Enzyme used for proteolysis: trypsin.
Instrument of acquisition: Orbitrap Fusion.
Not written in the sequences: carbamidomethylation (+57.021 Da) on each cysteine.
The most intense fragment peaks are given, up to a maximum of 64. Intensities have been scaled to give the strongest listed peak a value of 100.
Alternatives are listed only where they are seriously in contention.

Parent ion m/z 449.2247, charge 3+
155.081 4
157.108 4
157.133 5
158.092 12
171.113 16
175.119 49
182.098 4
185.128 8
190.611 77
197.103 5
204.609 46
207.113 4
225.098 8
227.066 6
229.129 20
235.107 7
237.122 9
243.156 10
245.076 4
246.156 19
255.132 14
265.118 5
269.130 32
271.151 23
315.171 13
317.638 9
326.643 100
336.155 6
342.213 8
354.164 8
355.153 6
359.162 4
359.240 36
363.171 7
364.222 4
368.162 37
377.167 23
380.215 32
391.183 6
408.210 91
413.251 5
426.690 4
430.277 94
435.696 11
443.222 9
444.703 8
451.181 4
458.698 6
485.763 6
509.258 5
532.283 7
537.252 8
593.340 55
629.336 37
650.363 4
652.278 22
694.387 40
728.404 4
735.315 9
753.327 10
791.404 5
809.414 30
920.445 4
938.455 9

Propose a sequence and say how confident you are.
RGGHEDTYALAR, probability 99%

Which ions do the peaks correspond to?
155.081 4 unassigned
157.108 4 y1-H2O
157.133 5 internal AL-CO
158.092 12 y1-NH3
171.113 16 unassigned
175.119 49 y1
182.098 4 unassigned
185.128 8 internal AL
190.611 77 unassigned
197.103 5 b2-NH3
204.609 46 b4^2
207.113 4 internal YA-CO
225.098 8 unassigned
227.066 6 internal ED-H2O
229.129 20 y2-NH3
235.107 7 internal YA
237.122 9 internal TY-CO
243.156 10 a3
245.076 4 internal ED
246.156 19 y2
255.132 14 unassigned
265.118 5 internal TY
269.130 32 b5^2
271.151 23 b3
315.171 13 unassigned
317.638 9 b6-H2O^2
326.643 100 b6^2
336.155 6 internal TYA
342.213 8 y3-NH3
354.164 8 unassigned
355.153 6 unassigned
359.162 4 unassigned
359.240 36 y3
363.171 7 unassigned
364.222 4 unassigned
368.162 37 b7-H2O^2
377.167 23 b7^2
380.215 32 a4
391.183 6 b4-NH3
408.210 91 b4
413.251 5 y4-NH3
426.690 4 unassigned
430.277 94 y4
435.696 11 unassigned
443.222 9 prec-H2O^3
444.703 8 unassigned
451.181 4 internal DTYA
458.698 6 b8^2
485.763 6 unassigned
509.258 5 a5
532.283 7 unassigned
537.252 8 b5
593.340 55 y5
629.336 37 unassigned
650.363 4 unassigned
652.278 22 b6
694.387 40 y6
728.404 4 unassigned
735.315 9 b7-H2O
753.327 10 b7
791.404 5 y7-H2O
809.414 30 y7
920.445 4 y8-H2O
938.455 9 y8

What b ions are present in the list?
b3, b4, b5, b6, b7 and b8.

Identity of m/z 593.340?
The peak at m/z 593.340 is the ion y5, which here means the last 5 residues (YALAR), charge 1+.

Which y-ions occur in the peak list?
y1, y2, y3, y4, y5, y6, y7 and y8.